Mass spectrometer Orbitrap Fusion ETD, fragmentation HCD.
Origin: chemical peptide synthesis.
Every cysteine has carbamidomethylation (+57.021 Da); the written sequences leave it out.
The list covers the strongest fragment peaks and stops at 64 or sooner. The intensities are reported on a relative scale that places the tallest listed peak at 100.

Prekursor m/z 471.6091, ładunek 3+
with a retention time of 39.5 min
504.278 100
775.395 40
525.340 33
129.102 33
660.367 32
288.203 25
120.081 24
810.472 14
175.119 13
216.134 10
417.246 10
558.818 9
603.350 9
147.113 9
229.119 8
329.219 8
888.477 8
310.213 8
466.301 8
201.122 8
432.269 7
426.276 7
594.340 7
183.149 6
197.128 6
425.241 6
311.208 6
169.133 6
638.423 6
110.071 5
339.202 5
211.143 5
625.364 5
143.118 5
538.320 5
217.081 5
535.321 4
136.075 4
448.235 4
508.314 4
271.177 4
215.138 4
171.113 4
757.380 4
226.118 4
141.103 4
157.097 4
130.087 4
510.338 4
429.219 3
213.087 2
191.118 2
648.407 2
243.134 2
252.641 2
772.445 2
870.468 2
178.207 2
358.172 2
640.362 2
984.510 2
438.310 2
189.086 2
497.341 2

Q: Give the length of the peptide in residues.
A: 13 residues long.

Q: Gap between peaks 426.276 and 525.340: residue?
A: The residue mass of valine (V) is 99.068, which matches the gap of 99.064.

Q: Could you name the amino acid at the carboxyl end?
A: R, arginine.

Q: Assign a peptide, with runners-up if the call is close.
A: KLSPVLDGVSELR
Probability: 99%
Other candidates: none found

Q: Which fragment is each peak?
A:
175.12  y1
288.20  y2
417.25  y3
504.28  y4
252.64  y4^2
603.35  y5
660.37  y6
775.40  y7
888.48  y8
329.22  b3
426.28  b4
525.34  b5
638.42  b6
810.47  b8
271.18  y2-NH3
757.38  y7-H2O
870.47  y8-H2O
311.21  b3-H2O
508.31  b5-NH3
497.34  a5
129.10  internal GV-CO
157.10  internal GV
169.13  internal PV-CO
189.09  internal SE-CO
197.13  internal PV
201.12  internal LS
215.14  internal EL-CO
217.08  internal SE
229.12  internal LD
243.13  internal EL
310.21  internal PVL
425.24  internal PVLD

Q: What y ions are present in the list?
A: y1, y2, y3, y4, y5, y6, y7 and y8.

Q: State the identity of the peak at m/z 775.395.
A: That's y7 at m/z 775.395, in other words the last 7 residues (DGVSELR), charge 1+.